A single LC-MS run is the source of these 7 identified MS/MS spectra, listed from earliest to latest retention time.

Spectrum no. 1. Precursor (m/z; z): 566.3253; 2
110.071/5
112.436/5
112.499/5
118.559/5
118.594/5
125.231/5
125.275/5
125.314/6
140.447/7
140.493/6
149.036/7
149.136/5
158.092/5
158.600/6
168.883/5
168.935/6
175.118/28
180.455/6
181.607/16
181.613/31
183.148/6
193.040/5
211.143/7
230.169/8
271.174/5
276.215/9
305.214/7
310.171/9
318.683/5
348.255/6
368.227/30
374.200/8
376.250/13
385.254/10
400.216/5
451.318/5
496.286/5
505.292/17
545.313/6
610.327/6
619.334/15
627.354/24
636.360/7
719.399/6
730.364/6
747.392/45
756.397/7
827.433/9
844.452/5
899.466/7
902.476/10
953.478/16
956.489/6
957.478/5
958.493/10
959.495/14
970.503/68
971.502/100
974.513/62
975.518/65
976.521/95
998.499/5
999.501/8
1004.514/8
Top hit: (tmtpro)-AENQPIR
Confidence: 0.99
Precursor mass error: -0.7 ppm
Matched peaks:
110.071/5 [unassigned]
112.436/5 [unassigned]
112.499/5 [unassigned]
118.559/5 [unassigned]
118.594/5 [unassigned]
125.231/5 [unassigned]
125.275/5 [unassigned]
125.314/6 [unassigned]
140.447/7 [unassigned]
140.493/6 [unassigned]
149.036/7 [unassigned]
149.136/5 [unassigned]
158.092/5 [y1-NH3]
158.600/6 [unassigned]
168.883/5 [unassigned]
168.935/6 [unassigned]
175.118/28 [y1]
180.455/6 [unassigned]
181.607/16 [unassigned]
181.613/31 [unassigned]
183.148/6 [unassigned]
193.040/5 [unassigned]
211.143/7 [unassigned]
230.169/8 [unassigned]
271.174/5 [y2-NH3]
276.215/9 [unassigned]
305.214/7 [cleaved tag]
310.171/9 [unassigned]
318.683/5 [unassigned]
348.255/6 [a1]
368.227/30 [y3-NH3]
374.200/8 [unassigned]
376.250/13 [b1]
385.254/10 [y3]
400.216/5 [unassigned]
451.318/5 [unassigned]
496.286/5 [y4-NH3]
505.292/17 [b2]
545.313/6 [unassigned]
610.327/6 [y5-NH3]
619.334/15 [b3]
627.354/24 [y5]
636.360/7 [unassigned]
719.399/6 [a4]
730.364/6 [b4-NH3]
747.392/45 [b4]
756.397/7 [y6]
827.433/9 [unassigned]
844.452/5 [b5]
899.466/7 [unassigned]
902.476/10 [unassigned]
953.478/16 [unassigned]
956.489/6 [unassigned]
957.478/5 [unassigned]
958.493/10 [unassigned]
959.495/14 [unassigned]
970.503/68 [unassigned]
971.502/100 [unassigned]
974.513/62 [unassigned]
975.518/65 [unassigned]
976.521/95 [unassigned]
998.499/5 [unassigned]
999.501/8 [unassigned]
1004.514/8 [unassigned]

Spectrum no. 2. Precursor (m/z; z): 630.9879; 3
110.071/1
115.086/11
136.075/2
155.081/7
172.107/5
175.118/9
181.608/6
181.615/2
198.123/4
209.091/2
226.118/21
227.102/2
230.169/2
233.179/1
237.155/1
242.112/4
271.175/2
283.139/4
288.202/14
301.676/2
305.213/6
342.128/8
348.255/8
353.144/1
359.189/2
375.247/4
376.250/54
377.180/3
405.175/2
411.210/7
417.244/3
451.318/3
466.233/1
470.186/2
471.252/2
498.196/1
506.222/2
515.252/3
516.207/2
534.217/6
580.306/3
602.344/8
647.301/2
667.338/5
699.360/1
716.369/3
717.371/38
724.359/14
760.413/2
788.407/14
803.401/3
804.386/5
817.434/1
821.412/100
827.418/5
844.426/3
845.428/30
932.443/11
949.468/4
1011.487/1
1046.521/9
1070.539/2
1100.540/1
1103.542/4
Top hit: (tmtpro)-APEDAGPQPGSYEIR
Confidence: 0.99
Precursor mass error: -1.3 ppm
Matched peaks:
110.071/1 [unassigned]
115.086/11 [unassigned]
136.075/2 [immonium Y]
155.081/7 [internal GP]
172.107/5 [unassigned]
175.118/9 [y1]
181.608/6 [unassigned]
181.615/2 [unassigned]
198.123/4 [internal PQ-CO]
209.091/2 [internal PE-H2O]
226.118/21 [internal PQ]
227.102/2 [internal PE]
230.169/2 [unassigned]
233.179/1 [unassigned]
237.155/1 [unassigned]
242.112/4 [internal PGS]
271.175/2 [y2-NH3]
283.139/4 [internal GPQ]
288.202/14 [y2]
301.676/2 [unassigned]
305.213/6 [cleaved tag]
342.128/8 [internal PED]
348.255/8 [a1]
353.144/1 [unassigned]
359.189/2 [unassigned]
375.247/4 [unassigned]
376.250/54 [b1]
377.180/3 [unassigned]
405.175/2 [internal PGSY]
411.210/7 [y7++]
417.244/3 [y3]
451.318/3 [unassigned]
466.233/1 [y8-H2O++]
470.186/2 [internal PEDAG]
471.252/2 [unassigned]
498.196/1 [unassigned]
506.222/2 [unassigned]
515.252/3 [y9-NH3++]
516.207/2 [unassigned]
534.217/6 [internal PGSYE]
580.306/3 [y4]
602.344/8 [b3]
647.301/2 [internal PGSYEI]
667.338/5 [y5]
699.360/1 [b4-H2O]
716.369/3 [unassigned]
717.371/38 [b4]
724.359/14 [y6]
760.413/2 [a5]
788.407/14 [b5]
803.401/3 [y7-H2O]
804.386/5 [y7-NH3]
817.434/1 [a6]
821.412/100 [y7]
827.418/5 [b6-H2O]
844.426/3 [unassigned]
845.428/30 [b6]
932.443/11 [y8-NH3]
949.468/4 [y8]
1011.487/1 [unassigned]
1046.521/9 [y9]
1070.539/2 [b8]
1100.540/1 [unassigned]
1103.542/4 [y10]

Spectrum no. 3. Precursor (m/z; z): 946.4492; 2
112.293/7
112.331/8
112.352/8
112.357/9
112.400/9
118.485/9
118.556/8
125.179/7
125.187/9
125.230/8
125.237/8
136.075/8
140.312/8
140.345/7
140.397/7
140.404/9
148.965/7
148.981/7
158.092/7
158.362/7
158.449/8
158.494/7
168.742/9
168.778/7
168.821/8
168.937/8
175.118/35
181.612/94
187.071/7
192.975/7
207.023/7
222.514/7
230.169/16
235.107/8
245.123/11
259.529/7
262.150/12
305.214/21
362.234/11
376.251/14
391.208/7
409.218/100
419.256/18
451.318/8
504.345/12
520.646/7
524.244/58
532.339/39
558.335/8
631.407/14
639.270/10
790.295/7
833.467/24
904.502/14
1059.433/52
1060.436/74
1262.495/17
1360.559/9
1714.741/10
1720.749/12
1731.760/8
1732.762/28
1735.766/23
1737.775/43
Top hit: (tmtpro)-GGLVSDAYGEDDFSR
Confidence: 0.99
Precursor mass error: -4.3 ppm
Matched peaks:
112.293/7 [unassigned]
112.331/8 [unassigned]
112.352/8 [unassigned]
112.357/9 [unassigned]
112.400/9 [unassigned]
118.485/9 [unassigned]
118.556/8 [unassigned]
125.179/7 [unassigned]
125.187/9 [unassigned]
125.230/8 [unassigned]
125.237/8 [unassigned]
136.075/8 [immonium Y]
140.312/8 [unassigned]
140.345/7 [unassigned]
140.397/7 [unassigned]
140.404/9 [unassigned]
148.965/7 [unassigned]
148.981/7 [unassigned]
158.092/7 [y1-NH3]
158.362/7 [unassigned]
158.449/8 [unassigned]
158.494/7 [unassigned]
168.742/9 [unassigned]
168.778/7 [unassigned]
168.821/8 [unassigned]
168.937/8 [unassigned]
175.118/35 [y1]
181.612/94 [unassigned]
187.071/7 [internal DA]
192.975/7 [unassigned]
207.023/7 [unassigned]
222.514/7 [unassigned]
230.169/16 [unassigned]
235.107/8 [internal AY]
245.123/11 [y2-NH3]
259.529/7 [unassigned]
262.150/12 [y2]
305.214/21 [cleaved tag]
362.234/11 [b1]
376.251/14 [unassigned]
391.208/7 [y3-H2O]
409.218/100 [y3]
419.256/18 [b2]
451.318/8 [unassigned]
504.345/12 [a3]
520.646/7 [unassigned]
524.244/58 [y4]
532.339/39 [b3]
558.335/8 [unassigned]
631.407/14 [b4]
639.270/10 [y5]
790.295/7 [unassigned]
833.467/24 [b6]
904.502/14 [b7]
1059.433/52 [y9]
1060.436/74 [unassigned]
1262.495/17 [unassigned]
1360.559/9 [y12]
1714.741/10 [unassigned]
1720.749/12 [unassigned]
1731.760/8 [unassigned]
1732.762/28 [unassigned]
1735.766/23 [unassigned]
1737.775/43 [unassigned]

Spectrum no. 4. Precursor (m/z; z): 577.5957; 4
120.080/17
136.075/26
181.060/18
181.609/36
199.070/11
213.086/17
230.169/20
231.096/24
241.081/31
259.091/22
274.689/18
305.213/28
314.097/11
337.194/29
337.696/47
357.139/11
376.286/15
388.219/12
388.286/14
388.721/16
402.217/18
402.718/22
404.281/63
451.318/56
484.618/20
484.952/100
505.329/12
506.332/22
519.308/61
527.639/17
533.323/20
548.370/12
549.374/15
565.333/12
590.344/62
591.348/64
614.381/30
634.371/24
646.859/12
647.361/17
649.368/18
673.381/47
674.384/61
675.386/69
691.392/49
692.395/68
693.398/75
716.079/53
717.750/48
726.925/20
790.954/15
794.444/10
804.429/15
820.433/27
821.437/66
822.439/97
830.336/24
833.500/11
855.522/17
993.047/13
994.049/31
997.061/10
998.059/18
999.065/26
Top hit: (tmtpro)-RMELK(tmtpro)ADQLYK(tmtpro)
Confidence: 0.90
Precursor mass error: -2.8 ppm
Matched peaks:
120.080/17 [unassigned]
136.075/26 [immonium Y]
181.060/18 [unassigned]
181.609/36 [unassigned]
199.070/11 [unassigned]
213.086/17 [unassigned]
230.169/20 [unassigned]
231.096/24 [unassigned]
241.081/31 [unassigned]
259.091/22 [unassigned]
274.689/18 [unassigned]
305.213/28 [cleaved tag]
314.097/11 [unassigned]
337.194/29 [unassigned]
337.696/47 [unassigned]
357.139/11 [unassigned]
376.286/15 [unassigned]
388.219/12 [unassigned]
388.286/14 [unassigned]
388.721/16 [unassigned]
402.217/18 [unassigned]
402.718/22 [unassigned]
404.281/63 [unassigned]
451.318/56 [y1]
484.618/20 [unassigned]
484.952/100 [b7+++]
505.329/12 [unassigned]
506.332/22 [unassigned]
519.308/61 [unassigned]
527.639/17 [b8+++]
533.323/20 [unassigned]
548.370/12 [unassigned]
549.374/15 [unassigned]
565.333/12 [b9+++]
590.344/62 [unassigned]
591.348/64 [unassigned]
614.381/30 [y2]
634.371/24 [unassigned]
646.859/12 [unassigned]
647.361/17 [unassigned]
649.368/18 [unassigned]
673.381/47 [unassigned]
674.384/61 [unassigned]
675.386/69 [unassigned]
691.392/49 [unassigned]
692.395/68 [unassigned]
693.398/75 [a3]
716.079/53 [unassigned]
717.750/48 [unassigned]
726.925/20 [b7++]
790.954/15 [b8++]
794.444/10 [unassigned]
804.429/15 [unassigned]
820.433/27 [unassigned]
821.437/66 [unassigned]
822.439/97 [unassigned]
830.336/24 [unassigned]
833.500/11 [unassigned]
855.522/17 [y4]
993.047/13 [unassigned]
994.049/31 [unassigned]
997.061/10 [unassigned]
998.059/18 [unassigned]
999.065/26 [unassigned]

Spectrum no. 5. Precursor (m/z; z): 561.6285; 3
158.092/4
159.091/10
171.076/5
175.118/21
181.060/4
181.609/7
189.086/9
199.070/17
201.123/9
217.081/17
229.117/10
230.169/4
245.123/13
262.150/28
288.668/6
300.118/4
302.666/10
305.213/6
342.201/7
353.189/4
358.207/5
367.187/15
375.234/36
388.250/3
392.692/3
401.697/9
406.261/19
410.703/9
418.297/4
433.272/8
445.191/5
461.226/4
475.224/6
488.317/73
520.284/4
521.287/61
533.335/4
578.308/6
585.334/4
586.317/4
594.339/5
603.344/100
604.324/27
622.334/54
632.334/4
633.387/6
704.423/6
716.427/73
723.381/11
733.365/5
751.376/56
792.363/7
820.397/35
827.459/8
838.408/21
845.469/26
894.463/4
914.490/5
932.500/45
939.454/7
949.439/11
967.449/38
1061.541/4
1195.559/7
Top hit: (tmtpro)-TDTESELDLISR
Confidence: 0.99
Precursor mass error: -3.5 ppm
Matched peaks:
158.092/4 [y1-NH3]
159.091/10 [unassigned]
171.076/5 [unassigned]
175.118/21 [y1]
181.060/4 [unassigned]
181.609/7 [unassigned]
189.086/9 [internal DT-CO]
199.070/17 [internal DT-H2O]
201.123/9 [internal IS]
217.081/17 [internal DT]
229.117/10 [internal LD]
230.169/4 [unassigned]
245.123/13 [y2-NH3]
262.150/28 [y2]
288.668/6 [unassigned]
300.118/4 [unassigned]
302.666/10 [unassigned]
305.213/6 [cleaved tag]
342.201/7 [internal LDL]
353.189/4 [unassigned]
358.207/5 [y3-NH3]
367.187/15 [unassigned]
375.234/36 [y3]
388.250/3 [unassigned]
392.692/3 [unassigned]
401.697/9 [unassigned]
406.261/19 [b1]
410.703/9 [unassigned]
418.297/4 [unassigned]
433.272/8 [unassigned]
445.191/5 [internal SELD]
461.226/4 [unassigned]
475.224/6 [unassigned]
488.317/73 [y4]
520.284/4 [unassigned]
521.287/61 [b2]
533.335/4 [unassigned]
578.308/6 [unassigned]
585.334/4 [y5-H2O]
586.317/4 [y5-NH3]
594.339/5 [a3]
603.344/100 [y5]
604.324/27 [b3-H2O]
622.334/54 [b3]
632.334/4 [unassigned]
633.387/6 [unassigned]
704.423/6 [unassigned]
716.427/73 [y6]
723.381/11 [a4]
733.365/5 [b4-H2O]
751.376/56 [b4]
792.363/7 [unassigned]
820.397/35 [b5-H2O]
827.459/8 [y7-H2O]
838.408/21 [b5]
845.469/26 [y7]
894.463/4 [unassigned]
914.490/5 [y8-H2O]
932.500/45 [y8]
939.454/7 [a6]
949.439/11 [b6-H2O]
967.449/38 [b6]
1061.541/4 [y9]
1195.559/7 [b8]

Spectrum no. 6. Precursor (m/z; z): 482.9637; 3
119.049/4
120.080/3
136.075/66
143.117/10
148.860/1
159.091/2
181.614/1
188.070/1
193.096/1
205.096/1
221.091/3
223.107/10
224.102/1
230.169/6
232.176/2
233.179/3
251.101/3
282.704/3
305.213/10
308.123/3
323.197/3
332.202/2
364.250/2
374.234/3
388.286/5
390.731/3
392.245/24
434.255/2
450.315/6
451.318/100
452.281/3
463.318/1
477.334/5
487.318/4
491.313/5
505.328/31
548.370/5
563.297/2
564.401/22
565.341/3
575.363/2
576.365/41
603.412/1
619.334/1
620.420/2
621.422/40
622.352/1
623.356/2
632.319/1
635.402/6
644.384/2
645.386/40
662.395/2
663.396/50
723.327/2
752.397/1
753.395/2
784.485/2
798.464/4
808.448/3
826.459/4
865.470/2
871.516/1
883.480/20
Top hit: (tmtpro)-SLASYGLK(tmtpro)
Confidence: 0.99
Precursor mass error: -3.2 ppm
Matched peaks:
119.049/4 [unassigned]
120.080/3 [unassigned]
136.075/66 [immonium Y]
143.117/10 [unassigned]
148.860/1 [unassigned]
159.091/2 [unassigned]
181.614/1 [unassigned]
188.070/1 [unassigned]
193.096/1 [internal YG-CO]
205.096/1 [unassigned]
221.091/3 [internal YG]
223.107/10 [internal SY-CO]
224.102/1 [unassigned]
230.169/6 [unassigned]
232.176/2 [unassigned]
233.179/3 [unassigned]
251.101/3 [internal SY]
282.704/3 [y2++]
305.213/10 [cleaved tag]
308.123/3 [internal SYG]
323.197/3 [unassigned]
332.202/2 [unassigned]
364.250/2 [a1]
374.234/3 [unassigned]
388.286/5 [unassigned]
390.731/3 [unassigned]
392.245/24 [b1]
434.255/2 [unassigned]
450.315/6 [unassigned]
451.318/100 [y1]
452.281/3 [unassigned]
463.318/1 [unassigned]
477.334/5 [a2]
487.318/4 [b2-H2O]
491.313/5 [unassigned]
505.328/31 [b2]
548.370/5 [a3]
563.297/2 [unassigned]
564.401/22 [y2]
565.341/3 [unassigned]
575.363/2 [unassigned]
576.365/41 [b3]
603.412/1 [y3-H2O]
619.334/1 [unassigned]
620.420/2 [unassigned]
621.422/40 [y3]
622.352/1 [unassigned]
623.356/2 [unassigned]
632.319/1 [unassigned]
635.402/6 [a4]
644.384/2 [unassigned]
645.386/40 [b4-H2O]
662.395/2 [unassigned]
663.396/50 [b4]
723.327/2 [unassigned]
752.397/1 [unassigned]
753.395/2 [unassigned]
784.485/2 [y4]
798.464/4 [a5]
808.448/3 [b5-H2O]
826.459/4 [b5]
865.470/2 [b6-H2O]
871.516/1 [y5]
883.480/20 [b6]

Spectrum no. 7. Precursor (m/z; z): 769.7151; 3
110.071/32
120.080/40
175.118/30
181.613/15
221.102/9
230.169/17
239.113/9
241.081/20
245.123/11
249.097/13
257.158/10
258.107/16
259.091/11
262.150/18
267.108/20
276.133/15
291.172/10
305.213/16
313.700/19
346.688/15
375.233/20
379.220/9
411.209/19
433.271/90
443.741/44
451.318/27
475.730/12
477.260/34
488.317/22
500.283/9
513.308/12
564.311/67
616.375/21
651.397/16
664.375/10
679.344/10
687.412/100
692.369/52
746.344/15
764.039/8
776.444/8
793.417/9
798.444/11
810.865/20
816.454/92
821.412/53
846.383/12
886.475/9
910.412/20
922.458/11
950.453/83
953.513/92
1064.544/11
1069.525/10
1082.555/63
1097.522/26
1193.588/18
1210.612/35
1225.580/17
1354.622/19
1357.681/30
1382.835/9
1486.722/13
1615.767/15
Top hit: (tmtpro)-QMQEEFQEHEAQLLSR
Confidence: 0.99
Precursor mass error: -2.2 ppm
Matched peaks:
110.071/32 [immonium H]
120.080/40 [immonium F]
175.118/30 [y1]
181.613/15 [unassigned]
221.102/9 [unassigned]
230.169/17 [unassigned]
239.113/9 [internal EH-CO]
241.081/20 [internal EE-H2O]
245.123/11 [y2-NH3]
249.097/13 [internal EH-H2O]
257.158/10 [unassigned]
258.107/16 [internal QE]
259.091/11 [internal EE]
262.150/18 [y2]
267.108/20 [internal EH]
276.133/15 [internal FQ]
291.172/10 [unassigned]
305.213/16 [cleaved tag]
313.700/19 [unassigned]
346.688/15 [unassigned]
375.233/20 [y3]
379.220/9 [unassigned]
411.209/19 [unassigned]
433.271/90 [b1]
443.741/44 [unassigned]
451.318/27 [unassigned]
475.730/12 [unassigned]
477.260/34 [y8++]
488.317/22 [y4]
500.283/9 [unassigned]
513.308/12 [unassigned]
564.311/67 [b2]
616.375/21 [y5]
651.397/16 [unassigned]
664.375/10 [a3]
679.344/10 [y11++]
687.412/100 [y6]
692.369/52 [b3]
746.344/15 [b9++]
764.039/8 [prec-NH3+++]
776.444/8 [unassigned]
793.417/9 [a4]
798.444/11 [y7-H2O]
810.865/20 [b10++]
816.454/92 [y7]
821.412/53 [b4]
846.383/12 [b11++]
886.475/9 [unassigned]
910.412/20 [b12++]
922.458/11 [a5]
950.453/83 [b5]
953.513/92 [y8]
1064.544/11 [y9-H2O]
1069.525/10 [a6]
1082.555/63 [y9]
1097.522/26 [b6]
1193.588/18 [y10-NH3]
1210.612/35 [y10]
1225.580/17 [b7]
1354.622/19 [b8]
1357.681/30 [y11]
1382.835/9 [unassigned]
1486.722/13 [y12]
1615.767/15 [y13]

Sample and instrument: Biological source: Homo sapiens. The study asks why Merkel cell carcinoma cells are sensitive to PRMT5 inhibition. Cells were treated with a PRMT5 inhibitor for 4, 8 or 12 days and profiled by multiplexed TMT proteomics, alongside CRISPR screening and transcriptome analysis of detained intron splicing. The sample: material: Merkel cell carcinoma cells. Protease: trypsin. Recorded with HCD fragmentation (instrument: Orbitrap Eclipse).